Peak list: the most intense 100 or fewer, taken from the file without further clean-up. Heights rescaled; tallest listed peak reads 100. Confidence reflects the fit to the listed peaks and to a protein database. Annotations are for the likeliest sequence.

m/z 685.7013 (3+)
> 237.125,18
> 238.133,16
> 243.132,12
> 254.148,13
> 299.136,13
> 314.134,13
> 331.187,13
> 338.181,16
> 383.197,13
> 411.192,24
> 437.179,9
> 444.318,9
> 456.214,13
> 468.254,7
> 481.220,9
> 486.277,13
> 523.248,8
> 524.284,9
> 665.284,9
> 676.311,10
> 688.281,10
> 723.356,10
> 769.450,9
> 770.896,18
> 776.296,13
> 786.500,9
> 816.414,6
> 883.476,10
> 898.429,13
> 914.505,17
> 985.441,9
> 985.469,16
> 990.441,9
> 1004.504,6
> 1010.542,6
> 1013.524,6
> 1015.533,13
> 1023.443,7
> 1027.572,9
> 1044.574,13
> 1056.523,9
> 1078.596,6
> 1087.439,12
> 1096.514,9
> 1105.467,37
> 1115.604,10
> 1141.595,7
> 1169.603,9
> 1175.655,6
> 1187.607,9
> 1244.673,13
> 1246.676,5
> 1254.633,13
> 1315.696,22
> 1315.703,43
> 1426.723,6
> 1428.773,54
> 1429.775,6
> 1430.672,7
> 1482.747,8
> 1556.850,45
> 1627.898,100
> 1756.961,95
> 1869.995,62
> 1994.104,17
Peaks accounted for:
- y4, 444.32
- y7, 786.50
- y9, 1044.57
- y10, 1115.60
- y11, 1244.67
- y12, 1315.70
- y13, 1428.77
- y14, 1556.85
- y15, 1627.90
- y17, 1870.00
- b14, 1482.75
- b17 2+, 898.43
- y7-NH3, 769.45
- b4-NH3, 411.19
- b7-NH3, 723.36
- y13 M+1, 1429.78
Candidate sequences:
  ANLEAQIAEAEERGELALK (secure, 99%)
Modifications: none
Formula: C87H147N25O32
Precursor mass error: +8.6 ppm
Matched intensity: 38%

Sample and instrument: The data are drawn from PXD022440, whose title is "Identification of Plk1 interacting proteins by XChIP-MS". The sample derives from Xenopus laevis. The sample: material: chromatin immunoprecipitate from sperm nuclei replicated in egg extract; extract: formaldehyde cross-linked chromatin immunoprecipitation, in-gel tryptic digest. The proteins underwent trypsin digestion. Note that the instrument was TripleTOF 4600.